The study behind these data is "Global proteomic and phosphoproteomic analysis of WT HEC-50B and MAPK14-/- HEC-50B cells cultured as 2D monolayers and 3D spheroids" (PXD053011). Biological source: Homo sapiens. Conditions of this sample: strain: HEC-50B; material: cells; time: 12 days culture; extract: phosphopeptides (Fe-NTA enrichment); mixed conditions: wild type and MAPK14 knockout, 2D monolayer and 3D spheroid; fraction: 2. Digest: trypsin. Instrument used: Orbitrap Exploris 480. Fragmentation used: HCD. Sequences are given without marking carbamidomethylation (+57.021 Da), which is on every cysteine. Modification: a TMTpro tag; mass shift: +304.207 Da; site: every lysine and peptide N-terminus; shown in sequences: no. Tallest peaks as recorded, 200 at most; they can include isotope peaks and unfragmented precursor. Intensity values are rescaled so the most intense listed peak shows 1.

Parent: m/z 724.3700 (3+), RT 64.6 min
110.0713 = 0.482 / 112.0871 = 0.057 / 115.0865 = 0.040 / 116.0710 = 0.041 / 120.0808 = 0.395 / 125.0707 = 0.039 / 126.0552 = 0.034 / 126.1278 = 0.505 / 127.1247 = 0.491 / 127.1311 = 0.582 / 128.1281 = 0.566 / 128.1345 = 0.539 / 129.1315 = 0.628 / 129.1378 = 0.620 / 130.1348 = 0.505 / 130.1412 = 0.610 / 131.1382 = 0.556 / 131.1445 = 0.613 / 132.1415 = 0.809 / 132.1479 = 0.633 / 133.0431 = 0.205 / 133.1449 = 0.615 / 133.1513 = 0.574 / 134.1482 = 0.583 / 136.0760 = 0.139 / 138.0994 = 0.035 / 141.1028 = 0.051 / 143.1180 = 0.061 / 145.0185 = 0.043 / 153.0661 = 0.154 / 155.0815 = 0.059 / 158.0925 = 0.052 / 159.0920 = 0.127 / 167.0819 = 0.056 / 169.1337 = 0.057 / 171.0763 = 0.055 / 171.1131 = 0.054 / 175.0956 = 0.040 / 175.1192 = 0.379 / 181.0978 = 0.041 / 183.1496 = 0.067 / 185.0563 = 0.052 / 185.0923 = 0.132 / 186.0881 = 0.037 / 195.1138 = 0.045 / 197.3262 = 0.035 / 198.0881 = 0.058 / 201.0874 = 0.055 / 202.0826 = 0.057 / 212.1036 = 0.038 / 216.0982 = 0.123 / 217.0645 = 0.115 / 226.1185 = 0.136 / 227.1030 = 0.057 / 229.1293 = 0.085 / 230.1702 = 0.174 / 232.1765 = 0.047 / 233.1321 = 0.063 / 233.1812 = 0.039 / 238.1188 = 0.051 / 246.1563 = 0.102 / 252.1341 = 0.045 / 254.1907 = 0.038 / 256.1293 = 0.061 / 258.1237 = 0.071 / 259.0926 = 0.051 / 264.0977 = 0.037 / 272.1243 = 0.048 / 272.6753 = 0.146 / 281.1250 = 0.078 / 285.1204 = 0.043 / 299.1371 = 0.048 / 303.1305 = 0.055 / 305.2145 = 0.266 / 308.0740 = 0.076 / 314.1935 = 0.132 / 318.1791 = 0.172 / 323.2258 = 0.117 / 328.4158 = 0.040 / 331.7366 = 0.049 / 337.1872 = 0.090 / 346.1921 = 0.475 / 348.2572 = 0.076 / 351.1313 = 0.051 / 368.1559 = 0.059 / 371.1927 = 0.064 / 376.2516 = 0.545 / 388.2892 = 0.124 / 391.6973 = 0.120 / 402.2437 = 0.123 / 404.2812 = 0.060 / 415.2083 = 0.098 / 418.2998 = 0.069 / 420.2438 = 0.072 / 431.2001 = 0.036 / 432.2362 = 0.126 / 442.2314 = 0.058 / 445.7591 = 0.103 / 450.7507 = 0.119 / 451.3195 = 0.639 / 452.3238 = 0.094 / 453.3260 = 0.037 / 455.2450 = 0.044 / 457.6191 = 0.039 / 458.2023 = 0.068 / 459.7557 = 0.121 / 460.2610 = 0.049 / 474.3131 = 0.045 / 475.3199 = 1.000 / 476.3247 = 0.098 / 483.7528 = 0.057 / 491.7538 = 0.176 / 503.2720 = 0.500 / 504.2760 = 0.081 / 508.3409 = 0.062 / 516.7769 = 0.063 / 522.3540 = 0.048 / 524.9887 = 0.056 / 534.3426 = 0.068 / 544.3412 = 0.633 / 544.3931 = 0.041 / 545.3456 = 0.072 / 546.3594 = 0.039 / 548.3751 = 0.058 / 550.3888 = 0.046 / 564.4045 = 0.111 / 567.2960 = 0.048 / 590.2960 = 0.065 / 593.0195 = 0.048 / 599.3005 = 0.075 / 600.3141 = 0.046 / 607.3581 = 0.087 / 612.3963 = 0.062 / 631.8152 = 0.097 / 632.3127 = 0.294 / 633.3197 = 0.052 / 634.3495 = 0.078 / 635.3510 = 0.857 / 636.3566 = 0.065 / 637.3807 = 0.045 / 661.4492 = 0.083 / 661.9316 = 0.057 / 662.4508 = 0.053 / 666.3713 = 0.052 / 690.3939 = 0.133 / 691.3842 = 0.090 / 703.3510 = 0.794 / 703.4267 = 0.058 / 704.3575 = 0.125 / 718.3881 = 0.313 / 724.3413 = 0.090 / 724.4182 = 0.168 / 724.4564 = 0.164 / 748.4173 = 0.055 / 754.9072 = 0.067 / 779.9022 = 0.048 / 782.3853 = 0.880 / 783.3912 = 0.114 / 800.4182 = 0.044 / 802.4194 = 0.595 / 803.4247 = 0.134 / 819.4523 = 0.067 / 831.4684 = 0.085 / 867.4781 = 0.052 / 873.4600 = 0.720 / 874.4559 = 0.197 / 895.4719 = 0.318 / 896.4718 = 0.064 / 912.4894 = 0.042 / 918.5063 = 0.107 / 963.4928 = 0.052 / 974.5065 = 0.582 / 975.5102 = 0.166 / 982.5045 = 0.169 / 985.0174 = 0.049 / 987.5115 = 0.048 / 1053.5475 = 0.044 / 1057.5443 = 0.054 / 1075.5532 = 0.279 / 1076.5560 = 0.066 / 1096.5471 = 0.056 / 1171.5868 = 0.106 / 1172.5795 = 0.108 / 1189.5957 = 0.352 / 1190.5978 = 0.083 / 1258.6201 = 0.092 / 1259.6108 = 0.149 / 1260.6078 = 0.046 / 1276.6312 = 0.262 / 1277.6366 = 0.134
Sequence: AVCM[+15.9949]LSNTTAVAEAWAR - 0.99
Monoisotopic mass: 2170.0835 Da
Precursor error: +2.1 ppm
Share of listed intensity explained: 69%
Cleavages seen: 16 of 16
Organism: Homo sapiens
Observed mass: 2170.088 Da
Ion assignments:
immonium R-NH3	112.0871
tag reporter	126.1278
tag reporter	127.1247
tag reporter	127.1311
tag reporter	128.1281
tag reporter	128.1345
tag reporter	129.1315
tag reporter	129.1378
tag reporter	130.1348
tag reporter	130.1412
tag reporter	131.1382
tag reporter	131.1445
tag reporter	132.1415
tag reporter	132.1479
immonium C(cam)	133.0431
tag reporter	133.1449
tag reporter	133.1513
tag reporter	134.1482
internal AV-CO	143.1180
y1-NH3	158.0925
immonium W	159.0920
internal AV	171.1131
y1	175.1192
internal NT-H2O	198.0881
internal AE	201.0874
internal SN	202.0826
internal NT	216.0982
y2-NH3	229.1293
y2	246.1563
internal AW	258.1237
internal AEA	272.1243
internal SNT-H2O	285.1204
internal SNT	303.1305
tag ion	305.2145
internal CM[+15.9949]	308.0740
a1	348.2572
internal AVAE	371.1927
b1	376.2516
y3-NH3	415.2083
y3	432.2362
internal AEAW	458.2023
b2	475.3199
b2 13C	476.3247
y4	503.2720
y4 13C	504.2760
a3	607.3581
y5	632.3127
y5 13C	633.3197
b3	635.3510
b3 13C	636.3566
y6	703.3510
y6 13C	704.3575
b4-CH4SO	718.3881
b4	782.3853
b4 13C	783.3912
y7	802.4194
y7 13C	803.4247
b5-CH4SO	831.4684
a5	867.4781
y8	873.4600
y8 13C	874.4559
b5	895.4719
b5 13C	896.4718
b6-CH4SO	918.5063
y9	974.5065
y9 13C	975.5102
b6	982.5045
y10-H2O	1057.5443
y10	1075.5532
y10 13C	1076.5560
b7	1096.5471
y11-H2O	1171.5868
y11-NH3	1172.5795
y11	1189.5957
y11 13C	1190.5978
y12-H2O	1258.6201
y12-NH3	1259.6108
y12-NH3 13C	1260.6078
y12	1276.6312
y12 13C	1277.6366